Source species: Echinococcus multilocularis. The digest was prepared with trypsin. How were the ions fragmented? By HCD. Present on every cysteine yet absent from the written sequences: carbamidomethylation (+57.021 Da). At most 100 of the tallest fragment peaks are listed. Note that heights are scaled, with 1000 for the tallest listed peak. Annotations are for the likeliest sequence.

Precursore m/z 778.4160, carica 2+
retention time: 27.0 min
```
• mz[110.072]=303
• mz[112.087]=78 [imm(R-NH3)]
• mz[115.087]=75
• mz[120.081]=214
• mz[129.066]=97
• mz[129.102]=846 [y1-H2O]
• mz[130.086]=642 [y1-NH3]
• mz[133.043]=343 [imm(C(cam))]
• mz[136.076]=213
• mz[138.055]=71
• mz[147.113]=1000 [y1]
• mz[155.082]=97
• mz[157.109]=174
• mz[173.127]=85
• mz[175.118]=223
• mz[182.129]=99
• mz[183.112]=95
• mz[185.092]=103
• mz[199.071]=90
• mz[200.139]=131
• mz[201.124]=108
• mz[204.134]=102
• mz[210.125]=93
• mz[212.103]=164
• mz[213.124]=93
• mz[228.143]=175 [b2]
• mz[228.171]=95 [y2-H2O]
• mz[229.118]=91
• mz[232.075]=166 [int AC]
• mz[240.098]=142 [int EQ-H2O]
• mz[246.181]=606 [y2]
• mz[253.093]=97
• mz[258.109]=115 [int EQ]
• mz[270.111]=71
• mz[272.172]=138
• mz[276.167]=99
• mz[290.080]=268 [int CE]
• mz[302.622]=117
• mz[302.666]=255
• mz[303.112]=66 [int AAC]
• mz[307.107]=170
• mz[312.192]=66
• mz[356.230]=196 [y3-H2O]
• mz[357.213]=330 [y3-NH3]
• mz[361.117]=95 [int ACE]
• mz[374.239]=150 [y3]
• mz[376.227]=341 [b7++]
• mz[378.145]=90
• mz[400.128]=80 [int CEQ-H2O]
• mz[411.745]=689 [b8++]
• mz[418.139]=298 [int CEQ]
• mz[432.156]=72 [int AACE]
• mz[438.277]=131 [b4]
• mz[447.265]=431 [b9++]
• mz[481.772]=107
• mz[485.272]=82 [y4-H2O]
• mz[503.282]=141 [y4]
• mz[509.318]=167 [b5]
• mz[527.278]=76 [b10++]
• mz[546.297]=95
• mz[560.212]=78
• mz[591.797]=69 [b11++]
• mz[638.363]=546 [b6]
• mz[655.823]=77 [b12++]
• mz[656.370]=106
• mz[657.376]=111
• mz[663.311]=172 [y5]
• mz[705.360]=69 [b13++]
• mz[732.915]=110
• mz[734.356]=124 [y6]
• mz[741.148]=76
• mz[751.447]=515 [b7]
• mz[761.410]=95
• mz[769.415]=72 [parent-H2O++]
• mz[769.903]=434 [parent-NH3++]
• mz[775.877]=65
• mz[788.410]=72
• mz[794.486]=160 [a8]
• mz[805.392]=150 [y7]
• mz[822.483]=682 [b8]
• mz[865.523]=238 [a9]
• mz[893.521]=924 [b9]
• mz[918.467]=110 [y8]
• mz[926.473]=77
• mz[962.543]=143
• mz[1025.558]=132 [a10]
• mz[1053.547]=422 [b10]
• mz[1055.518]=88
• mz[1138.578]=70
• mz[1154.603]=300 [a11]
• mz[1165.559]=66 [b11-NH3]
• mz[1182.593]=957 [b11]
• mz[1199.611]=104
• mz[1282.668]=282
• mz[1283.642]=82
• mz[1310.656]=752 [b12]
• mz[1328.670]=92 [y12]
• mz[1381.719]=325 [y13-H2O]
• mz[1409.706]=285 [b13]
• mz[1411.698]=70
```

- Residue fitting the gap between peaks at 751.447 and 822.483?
  Between the peaks lies a gap of 71.036, matching alanine (A), for which the residue mass is 71.037.

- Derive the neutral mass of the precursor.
  1554.817 Da [(m/z − 1.00728) × 2].

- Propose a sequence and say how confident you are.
  RAPLAELAACEQVK 99%